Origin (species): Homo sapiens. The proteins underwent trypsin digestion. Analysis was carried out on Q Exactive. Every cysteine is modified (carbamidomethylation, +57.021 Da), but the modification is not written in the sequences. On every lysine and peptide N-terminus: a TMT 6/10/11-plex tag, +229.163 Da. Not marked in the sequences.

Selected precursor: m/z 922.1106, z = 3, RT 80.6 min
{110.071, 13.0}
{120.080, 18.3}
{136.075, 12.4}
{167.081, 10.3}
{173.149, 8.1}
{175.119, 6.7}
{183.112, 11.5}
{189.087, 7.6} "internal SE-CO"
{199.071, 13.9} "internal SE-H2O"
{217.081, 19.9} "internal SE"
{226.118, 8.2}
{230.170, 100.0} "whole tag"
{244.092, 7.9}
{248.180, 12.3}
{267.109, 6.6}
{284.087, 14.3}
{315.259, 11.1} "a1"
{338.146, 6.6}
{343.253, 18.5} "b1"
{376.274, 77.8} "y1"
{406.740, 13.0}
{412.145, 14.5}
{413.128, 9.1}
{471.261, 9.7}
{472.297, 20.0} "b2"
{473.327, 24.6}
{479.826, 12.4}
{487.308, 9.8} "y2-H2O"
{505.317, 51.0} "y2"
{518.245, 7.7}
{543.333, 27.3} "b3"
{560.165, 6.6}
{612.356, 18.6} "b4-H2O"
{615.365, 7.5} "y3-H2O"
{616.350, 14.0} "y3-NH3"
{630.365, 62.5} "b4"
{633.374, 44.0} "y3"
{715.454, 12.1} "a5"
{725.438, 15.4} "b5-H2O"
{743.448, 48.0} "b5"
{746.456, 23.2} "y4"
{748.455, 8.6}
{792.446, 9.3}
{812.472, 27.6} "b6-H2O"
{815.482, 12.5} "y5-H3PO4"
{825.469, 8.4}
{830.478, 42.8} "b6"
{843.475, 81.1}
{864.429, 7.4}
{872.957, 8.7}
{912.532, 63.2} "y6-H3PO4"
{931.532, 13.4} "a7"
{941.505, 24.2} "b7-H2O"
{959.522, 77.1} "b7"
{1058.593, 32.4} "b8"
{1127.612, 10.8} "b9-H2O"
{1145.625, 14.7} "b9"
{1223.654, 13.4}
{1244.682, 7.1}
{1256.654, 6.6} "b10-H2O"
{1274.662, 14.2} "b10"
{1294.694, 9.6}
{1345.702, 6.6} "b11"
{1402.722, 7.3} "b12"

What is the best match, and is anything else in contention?
IEASLSEVSEAGAS[Phospho]NPS[Phospho]LQEK, confident

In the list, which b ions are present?
b1, b2, b3, b4, b5, b6, b7, b8, b9, b10, b11 and b12.

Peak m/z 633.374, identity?
Peak m/z 633.374 -> y3: the last 3 residues (QEK), charge 1+.

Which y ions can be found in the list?
y1, y2, y3 and y4.